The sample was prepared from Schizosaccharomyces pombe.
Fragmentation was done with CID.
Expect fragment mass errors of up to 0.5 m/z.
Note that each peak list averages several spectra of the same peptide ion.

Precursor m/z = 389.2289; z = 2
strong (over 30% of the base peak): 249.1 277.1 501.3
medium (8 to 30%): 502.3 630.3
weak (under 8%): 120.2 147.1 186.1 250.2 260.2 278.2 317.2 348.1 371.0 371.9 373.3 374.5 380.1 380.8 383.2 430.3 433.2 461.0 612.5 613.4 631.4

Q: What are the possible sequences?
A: FEALGIK (prob. 99%)

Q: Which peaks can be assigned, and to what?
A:
501.3	y5
277.1	b2
249.1	a2
502.3	y5 isotope
630.3	y6
430.3	y4
317.2	y3
348.1	b3
147.1	y1
260.2	y2